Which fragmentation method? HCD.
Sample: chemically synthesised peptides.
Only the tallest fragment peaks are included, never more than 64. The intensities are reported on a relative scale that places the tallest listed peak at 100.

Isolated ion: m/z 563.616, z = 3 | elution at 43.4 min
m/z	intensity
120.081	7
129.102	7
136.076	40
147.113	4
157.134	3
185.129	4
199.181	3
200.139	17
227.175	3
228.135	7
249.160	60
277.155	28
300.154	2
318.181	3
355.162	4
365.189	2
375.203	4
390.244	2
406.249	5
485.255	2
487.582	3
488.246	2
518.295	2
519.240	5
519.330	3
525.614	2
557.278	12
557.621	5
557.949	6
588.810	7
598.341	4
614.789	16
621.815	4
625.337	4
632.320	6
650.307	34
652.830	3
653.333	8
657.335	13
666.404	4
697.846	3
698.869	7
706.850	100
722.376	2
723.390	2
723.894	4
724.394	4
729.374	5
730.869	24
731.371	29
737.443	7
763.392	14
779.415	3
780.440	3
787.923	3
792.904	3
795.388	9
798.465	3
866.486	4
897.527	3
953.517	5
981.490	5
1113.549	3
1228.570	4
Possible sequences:
1. YLLADC(cam)SEAFLKMK | 0.99
PTMs: carbamidomethylation on C6; Bond coverage: 12 of 13; Order not fixed by the main ion series: K12-M13
Fragment ions:
120.081	7	F immonium
129.102	7	y1-H2O
136.076	40	Y immonium
147.113	4	y1
157.134	3	int. LA-CO
185.129	4	int. LA
199.181	3	int. LL-CO
200.139	17	?
227.175	3	int. LL
228.135	7	?
249.160	60	a2
277.155	28	b2
300.154	2	int. LAD
318.181	3	?
355.162	4	?
365.189	2	?
375.203	4	?
390.244	2	b3
406.249	5	y3
485.255	2	?
487.582	3	?
488.246	2	?
518.295	2	?
519.240	5	?
519.330	3	y4
525.614	2	?
557.278	12	y9++
557.621	5	p-H2O+++
557.949	6	p-NH3+++
588.810	7	?
598.341	4	?
614.789	16	y10++
621.815	4	?
625.337	4	?
632.320	6	?
650.307	34	y11++
652.830	3	?
653.333	8	?
657.335	13	?
666.404	4	y5
697.846	3	b12-NH3++
698.869	7	?
706.850	100	y12++
722.376	2	?
723.390	2	?
723.894	4	?
724.394	4	?
729.374	5	?
730.869	24	?
731.371	29	?
737.443	7	y6
763.392	14	y13++
779.415	3	?
780.440	3	?
787.923	3	?
792.904	3	?
795.388	9	?
798.465	3	?
866.486	4	y7
897.527	3	?
953.517	5	y8
981.490	5	?
1113.549	3	y9
1228.570	4	y10